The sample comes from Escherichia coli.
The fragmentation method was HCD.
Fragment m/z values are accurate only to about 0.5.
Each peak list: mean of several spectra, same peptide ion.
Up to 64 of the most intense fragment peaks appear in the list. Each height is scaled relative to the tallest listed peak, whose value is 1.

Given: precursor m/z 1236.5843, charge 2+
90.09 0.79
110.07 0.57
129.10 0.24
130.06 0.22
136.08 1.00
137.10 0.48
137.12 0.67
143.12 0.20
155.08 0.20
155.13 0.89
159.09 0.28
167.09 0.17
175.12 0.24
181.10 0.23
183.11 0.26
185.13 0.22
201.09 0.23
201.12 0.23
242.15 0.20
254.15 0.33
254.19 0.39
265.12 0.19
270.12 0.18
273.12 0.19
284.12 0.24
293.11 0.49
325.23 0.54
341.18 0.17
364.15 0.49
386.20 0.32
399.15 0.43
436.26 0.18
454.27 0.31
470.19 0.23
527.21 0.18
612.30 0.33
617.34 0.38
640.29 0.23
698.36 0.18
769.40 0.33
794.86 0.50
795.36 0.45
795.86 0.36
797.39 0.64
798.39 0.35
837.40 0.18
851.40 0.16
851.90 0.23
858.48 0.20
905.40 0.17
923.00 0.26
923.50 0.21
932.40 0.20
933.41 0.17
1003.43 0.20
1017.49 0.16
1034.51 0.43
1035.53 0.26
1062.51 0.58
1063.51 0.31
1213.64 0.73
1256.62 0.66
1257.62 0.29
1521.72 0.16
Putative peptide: LSANWM(+57.02)AAAGH(+57.02)PGEDAGLYEAVK
How sure: 40%
Also possible: LSANWM(+57.02)AAAGHPGED(+57.02)AGLYEAVK - 5%; LSANWM(+57.02)AAAGHPGE(+57.02)DAGLYEAVK - 5%; another sequence or form - 50%
Assigned peaks, taking the likeliest candidate: {"129.10": "y1-H2O", "136.08": "immonium Y", "159.09": "immonium W", "183.11": "b2-H2O", "201.12": "b2", "254.19": "b3-H2O", "386.20": "b4", "932.40": "b18 2+"}